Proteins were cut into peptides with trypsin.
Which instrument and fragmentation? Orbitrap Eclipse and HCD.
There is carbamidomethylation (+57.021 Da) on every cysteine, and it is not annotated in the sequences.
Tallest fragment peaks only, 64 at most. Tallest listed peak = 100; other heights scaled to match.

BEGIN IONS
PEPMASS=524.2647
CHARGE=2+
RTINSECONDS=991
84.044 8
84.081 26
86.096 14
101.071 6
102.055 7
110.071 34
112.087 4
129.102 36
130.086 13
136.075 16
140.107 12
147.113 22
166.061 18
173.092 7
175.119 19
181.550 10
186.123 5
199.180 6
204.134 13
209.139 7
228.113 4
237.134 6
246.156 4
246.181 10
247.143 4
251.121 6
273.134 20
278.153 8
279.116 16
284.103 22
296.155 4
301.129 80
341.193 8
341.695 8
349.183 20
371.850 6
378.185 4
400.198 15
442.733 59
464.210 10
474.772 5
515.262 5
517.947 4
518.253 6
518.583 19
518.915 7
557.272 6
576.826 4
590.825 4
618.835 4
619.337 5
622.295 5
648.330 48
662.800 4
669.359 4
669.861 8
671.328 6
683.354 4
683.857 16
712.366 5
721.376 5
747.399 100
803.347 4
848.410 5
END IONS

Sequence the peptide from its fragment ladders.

The precursor ion at m/z 524.2647 carries charge 2+, so its neutral mass is 1046.515 Da.

y series (read from the C-terminus; start 19.018, water plus a proton):
y1 175.119: +156.101 = R
y3 349.183: +174.064 = tentatively S + S
y4 464.210: +115.027 = D
y? 648.330: +184.120 = a gap that fits A + L/I (order open)
y? 747.399: +99.069 = V
From the final y ion to the full peptide (MH+): 300.12 = a gap that fits H + Y, or N + W (order open)

b fragments, read from the N-terminus, starting with one proton (1.007):
b2 301.129: +300.122 = a gap that fits H + Y, or N + W (order open)
b3 400.198: +99.069 = V

From these steps alone: {300.122}V{184.120}D{174.064}R.

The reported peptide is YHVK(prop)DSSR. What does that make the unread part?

300.122 = YH (calculated 300.122)
184.120 = K(prop) (calculated 184.121)
174.064 = SS (calculated 174.064)
Calculated mass 1046.515 Da; observed 1046.515 Da.

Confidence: strong
Fragment assignments: 110.071 is imm. H; 112.087 is imm. R-NH3; 136.075 is imm. Y; 175.119 is y1; 209.139 is internal HV-CO; 237.134 is internal HV; 273.134 is a2; 301.129 is b2; 349.183 is y3; 400.198 is b3; 442.733 is y7++; 464.210 is y4; 515.262 is prec-H2O++; 648.330 is y5; 747.399 is y6